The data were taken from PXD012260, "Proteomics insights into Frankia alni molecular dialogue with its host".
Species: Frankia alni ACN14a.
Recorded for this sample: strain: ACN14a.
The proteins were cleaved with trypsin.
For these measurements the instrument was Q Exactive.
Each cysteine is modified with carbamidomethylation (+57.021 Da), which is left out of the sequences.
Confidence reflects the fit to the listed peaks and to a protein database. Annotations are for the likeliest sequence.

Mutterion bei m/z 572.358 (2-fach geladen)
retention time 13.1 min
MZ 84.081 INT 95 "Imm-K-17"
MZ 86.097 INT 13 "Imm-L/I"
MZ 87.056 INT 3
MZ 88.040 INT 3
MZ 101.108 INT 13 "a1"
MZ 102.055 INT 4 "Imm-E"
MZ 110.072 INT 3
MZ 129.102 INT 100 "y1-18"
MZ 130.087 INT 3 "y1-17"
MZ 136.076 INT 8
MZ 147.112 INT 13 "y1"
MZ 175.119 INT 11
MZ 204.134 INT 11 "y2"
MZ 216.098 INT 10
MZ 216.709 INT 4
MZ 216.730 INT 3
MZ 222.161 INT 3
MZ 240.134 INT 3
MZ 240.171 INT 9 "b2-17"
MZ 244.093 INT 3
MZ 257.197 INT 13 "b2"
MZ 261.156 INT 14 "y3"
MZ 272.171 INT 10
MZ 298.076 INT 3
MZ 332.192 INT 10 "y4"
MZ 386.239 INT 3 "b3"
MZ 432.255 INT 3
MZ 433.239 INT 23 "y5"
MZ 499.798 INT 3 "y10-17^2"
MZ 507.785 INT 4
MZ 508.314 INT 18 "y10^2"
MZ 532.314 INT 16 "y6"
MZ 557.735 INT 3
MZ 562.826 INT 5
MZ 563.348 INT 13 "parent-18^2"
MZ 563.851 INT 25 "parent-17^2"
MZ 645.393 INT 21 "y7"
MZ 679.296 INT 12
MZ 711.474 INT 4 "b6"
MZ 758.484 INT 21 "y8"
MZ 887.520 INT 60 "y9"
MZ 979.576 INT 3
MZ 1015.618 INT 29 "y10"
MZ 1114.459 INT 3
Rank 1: KKELLVTAGGK (high, 99%)
Theoretical neutral mass: 1142.7023 Da
Bonds covered: 10 of 10
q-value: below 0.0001
From protein: Acyl-CoA synthetase (FRAAL5098, Q0RFK5)
Order taken from the database: none